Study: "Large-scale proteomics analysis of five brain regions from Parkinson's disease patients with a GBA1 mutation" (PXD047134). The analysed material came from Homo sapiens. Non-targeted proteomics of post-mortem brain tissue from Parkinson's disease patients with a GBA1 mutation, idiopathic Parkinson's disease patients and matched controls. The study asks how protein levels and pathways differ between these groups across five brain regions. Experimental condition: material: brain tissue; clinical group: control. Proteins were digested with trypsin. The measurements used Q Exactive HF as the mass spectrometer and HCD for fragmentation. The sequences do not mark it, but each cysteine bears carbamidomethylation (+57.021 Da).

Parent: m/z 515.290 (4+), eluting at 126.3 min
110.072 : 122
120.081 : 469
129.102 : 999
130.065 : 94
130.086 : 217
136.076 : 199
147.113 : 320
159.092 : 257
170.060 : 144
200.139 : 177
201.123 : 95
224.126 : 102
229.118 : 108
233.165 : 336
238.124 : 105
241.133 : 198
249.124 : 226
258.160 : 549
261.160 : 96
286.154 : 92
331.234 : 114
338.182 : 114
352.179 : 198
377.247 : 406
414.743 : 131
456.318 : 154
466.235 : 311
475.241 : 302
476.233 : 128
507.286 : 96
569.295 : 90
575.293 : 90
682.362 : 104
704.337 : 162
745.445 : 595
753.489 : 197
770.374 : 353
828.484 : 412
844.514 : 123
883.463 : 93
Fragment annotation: {"y1-H2O": 129.102, "y8": 828.484, "y1": 147.113, "y1-NH3": 130.086, "b6": 704.337, "y8++": 414.743, "immonium H": 110.072, "y3": 331.234, "b5": 575.293}
Assignment: (-17.03)-QQVHVELDVAKPDLTAALK
Certainty: 90%
PTMs: cyclisation to pyroglutamate on the N-terminus; Elemental formula: C92H152N24O29; Theoretical neutral mass: 2057.1157 Da; Matched intensity: 28%; Backbone bonds with an ion: 5 of 18; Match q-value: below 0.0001; Residues the ladder does not order: Q1-V5, L7-K11, P12-A16, A17-L18